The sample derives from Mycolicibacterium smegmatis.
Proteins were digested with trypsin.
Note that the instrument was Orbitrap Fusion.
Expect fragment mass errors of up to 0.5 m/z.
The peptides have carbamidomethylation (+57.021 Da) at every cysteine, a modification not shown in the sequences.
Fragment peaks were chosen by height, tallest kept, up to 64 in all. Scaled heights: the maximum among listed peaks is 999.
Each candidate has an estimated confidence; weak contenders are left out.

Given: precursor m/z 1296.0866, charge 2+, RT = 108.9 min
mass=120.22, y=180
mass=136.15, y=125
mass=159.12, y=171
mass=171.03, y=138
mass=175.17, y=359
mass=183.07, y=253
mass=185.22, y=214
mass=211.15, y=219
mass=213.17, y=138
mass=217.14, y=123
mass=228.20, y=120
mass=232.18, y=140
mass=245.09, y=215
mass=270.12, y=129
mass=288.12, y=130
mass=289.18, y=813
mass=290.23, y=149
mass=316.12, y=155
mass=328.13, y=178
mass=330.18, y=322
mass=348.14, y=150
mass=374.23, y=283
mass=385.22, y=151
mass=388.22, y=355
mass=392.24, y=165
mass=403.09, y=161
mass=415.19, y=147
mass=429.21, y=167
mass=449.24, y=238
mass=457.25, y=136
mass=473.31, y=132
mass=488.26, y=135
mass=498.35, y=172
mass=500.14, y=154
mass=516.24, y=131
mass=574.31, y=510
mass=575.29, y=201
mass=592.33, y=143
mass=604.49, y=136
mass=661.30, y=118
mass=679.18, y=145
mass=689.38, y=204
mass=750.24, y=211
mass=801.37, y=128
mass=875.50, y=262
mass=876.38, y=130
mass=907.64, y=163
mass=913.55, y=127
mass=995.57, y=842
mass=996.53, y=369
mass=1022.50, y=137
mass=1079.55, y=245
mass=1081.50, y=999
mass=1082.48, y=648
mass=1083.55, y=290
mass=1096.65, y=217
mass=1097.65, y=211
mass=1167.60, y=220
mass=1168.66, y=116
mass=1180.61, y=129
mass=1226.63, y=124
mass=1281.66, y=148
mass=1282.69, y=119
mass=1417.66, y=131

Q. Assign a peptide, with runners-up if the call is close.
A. LVDEFGINTDNM(+15.99)FGFWDWVGGR
Posterior probability: 0.99

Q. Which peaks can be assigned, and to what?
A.
120.22,Imm-F
159.12,Imm-W
175.17,y1
185.22,a2
213.17,b2
232.18,y2
289.18,y3
328.13,b3
388.22,y4
429.21,a4
457.25,b4
574.31,y5
575.29,y5 M+1
661.30,b6
689.38,y6
875.50,y7
876.38,y7 M+1
1022.50,y8
1079.55,y9
1226.63,y10

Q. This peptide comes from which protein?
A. Glucose-6-phosphate isomerase (pgi, A0R3N9), residues 247 to 268.

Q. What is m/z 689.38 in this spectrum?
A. The m/z 689.38 peak is y6, meaning the last 6 residues (DWVGGR), charge 1+.

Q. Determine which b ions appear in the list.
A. b2, b3, b4 and b6.

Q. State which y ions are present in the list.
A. y1, y2, y3, y4, y5, y6, y7, y8, y9 and y10.